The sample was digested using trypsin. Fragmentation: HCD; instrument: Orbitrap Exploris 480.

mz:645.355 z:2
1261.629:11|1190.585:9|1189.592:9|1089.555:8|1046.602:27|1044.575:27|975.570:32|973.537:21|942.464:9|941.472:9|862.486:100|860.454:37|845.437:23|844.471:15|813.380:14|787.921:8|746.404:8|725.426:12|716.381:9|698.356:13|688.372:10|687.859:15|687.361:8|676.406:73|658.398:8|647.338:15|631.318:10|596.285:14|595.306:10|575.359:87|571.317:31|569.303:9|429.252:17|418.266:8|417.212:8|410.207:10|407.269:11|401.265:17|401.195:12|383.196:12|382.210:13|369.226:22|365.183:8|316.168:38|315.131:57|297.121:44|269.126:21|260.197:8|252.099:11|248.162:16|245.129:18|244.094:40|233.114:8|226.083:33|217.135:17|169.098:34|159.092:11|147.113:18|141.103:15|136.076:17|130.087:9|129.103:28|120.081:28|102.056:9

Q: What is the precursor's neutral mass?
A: The neutral mass is 1288.695 Da, from (m/z − 1.00728) × 2.

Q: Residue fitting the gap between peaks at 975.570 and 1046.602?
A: The residue matching the gap of 71.032 is alanine (A), residue mass 71.037.

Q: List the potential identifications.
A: ENALWTPAFIK, probability 0.99

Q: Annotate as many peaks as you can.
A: 102.056 (a1); 120.081 (immonium F); 129.103 (y1-18); 130.087 (y1-17); 141.103 (internal PA-28); 147.113 (y1); 159.092 (immonium W); 169.098 (internal PA); 226.083 (b2-18); 244.094 (b2); 260.197 (y2); 297.121 (b3-18); 315.131 (b3); 316.168 (internal PAF); 407.269 (y3); 410.207 (b4-18); 417.212 (internal TPAF); 429.252 (internal PAFI); 575.359 (y5); 596.285 (b5-18); 658.398 (y6-18); 676.406 (y6); 844.471 (y7-18); 862.486 (y7); 975.570 (y8); 1046.602 (y9)
Probably co-isolated: SGVDSIIATFKDEAEPPR, 3+, precursor 644.67. Ions: 369.226 (y3); 569.303 (y5); 813.380 (y7); 941.472 (y8); 1189.592 (y10)